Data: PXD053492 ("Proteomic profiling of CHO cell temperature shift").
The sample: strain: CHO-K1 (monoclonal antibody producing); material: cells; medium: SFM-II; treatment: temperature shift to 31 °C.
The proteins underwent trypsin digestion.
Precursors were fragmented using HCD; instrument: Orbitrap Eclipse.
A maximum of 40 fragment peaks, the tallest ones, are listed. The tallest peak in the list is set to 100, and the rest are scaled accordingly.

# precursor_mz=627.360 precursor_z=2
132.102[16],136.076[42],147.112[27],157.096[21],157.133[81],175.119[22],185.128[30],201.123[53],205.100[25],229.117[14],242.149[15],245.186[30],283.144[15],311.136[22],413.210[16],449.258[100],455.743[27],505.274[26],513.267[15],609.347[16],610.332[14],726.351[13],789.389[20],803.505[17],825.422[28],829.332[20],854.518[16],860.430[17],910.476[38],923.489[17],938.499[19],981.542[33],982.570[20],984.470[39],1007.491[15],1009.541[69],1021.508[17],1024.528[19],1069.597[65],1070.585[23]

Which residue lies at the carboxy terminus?
L/I, that is, leucine or isoleucine.

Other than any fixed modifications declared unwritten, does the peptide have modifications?
The answer is no.

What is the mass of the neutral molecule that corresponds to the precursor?
Applying (m/z − 1.00728) × 2 yields 1252.705 Da.

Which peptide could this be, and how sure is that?
ALSQERPQVLL
Match probability: 0.99

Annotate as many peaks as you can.
132.102 [y1], 157.133 [a2], 185.128 [b2], 245.186 [y2], 455.743 [b8(2+)], 505.274 [b9(2+)], 854.518 [y7], 910.476 [b8], 981.542 [a9], 982.570 [y8], 1009.541 [b9], 1069.597 [y9]

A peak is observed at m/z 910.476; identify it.
m/z: 910.476 | Ion: b8 | Description: the first 8 residues (ALSQERPQ), charge 1+

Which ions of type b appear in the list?
b2, b8 and b9.

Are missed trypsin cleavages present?
There are none.